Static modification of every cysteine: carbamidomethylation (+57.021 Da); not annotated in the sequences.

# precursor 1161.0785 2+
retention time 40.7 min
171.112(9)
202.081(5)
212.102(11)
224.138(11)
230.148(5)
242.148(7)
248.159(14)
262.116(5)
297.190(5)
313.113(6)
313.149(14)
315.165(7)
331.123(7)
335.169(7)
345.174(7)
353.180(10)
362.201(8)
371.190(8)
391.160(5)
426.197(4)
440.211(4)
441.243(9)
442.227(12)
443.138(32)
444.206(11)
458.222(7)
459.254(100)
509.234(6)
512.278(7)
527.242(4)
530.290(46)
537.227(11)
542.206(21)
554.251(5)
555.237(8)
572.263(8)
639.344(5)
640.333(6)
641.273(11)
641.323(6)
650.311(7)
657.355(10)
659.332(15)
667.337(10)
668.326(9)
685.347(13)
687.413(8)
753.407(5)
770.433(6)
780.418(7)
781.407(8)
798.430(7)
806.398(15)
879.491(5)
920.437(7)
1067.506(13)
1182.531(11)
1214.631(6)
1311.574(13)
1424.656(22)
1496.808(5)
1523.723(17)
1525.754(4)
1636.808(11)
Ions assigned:
mz,ion
248.159,y2
362.201,y3
459.254,y4
530.290,y5
659.332,y6
806.398,y7
920.437,y8
1067.506,y9
1182.531,y10
1311.574,y11
1424.656,y12
1523.723,y13
1636.808,y14
242.148,b2
371.190,b3
458.222,b4
572.263,b5
685.347,b6
798.430,b7
230.148,y2-H2O
345.174,y3-NH3
441.243,y4-H2O
442.227,y4-NH3
512.278,y5-H2O
641.323,y6-H2O
224.138,b2-H2O
353.180,b3-H2O
440.211,b4-H2O
554.251,b5-H2O
555.237,b5-NH3
667.337,b6-H2O
668.326,b6-NH3
780.418,b7-H2O
781.407,b7-NH3
879.491,b8-H2O
657.355,a6
770.433,a7
202.081,int. SN
212.102,int. PN
262.116,int. FN
313.113,int. ESN-H2O
313.149,int. PNT
315.165,int. SNI
331.123,int. ESN
391.160,int. NFE
444.206,int. ESNI
First choice: AK(ac)ESNIIVLEDFNFEAPNTK
Reliability: possible
Also possible: (ac)-AKESNIIVLEDFNFEAPNTK, possible
From protein: Large ribosomal subunit protein uL4 (rplD, A5FMY0)
Location: 118-137
Taxon: Flavobacterium johnsoniae
Observed mass: 2320.142 Da

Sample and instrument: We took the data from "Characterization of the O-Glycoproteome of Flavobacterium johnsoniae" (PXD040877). Sample source (organism): Flavobacterium johnsoniae UW101. Recorded for this sample: strain: UW101; material: soluble fraction; extract: SDS-PAGE gel bands, trypsin digest. Proteins were cut into peptides with trypsin. Mass spectrometer used: Orbitrap Fusion Lumos.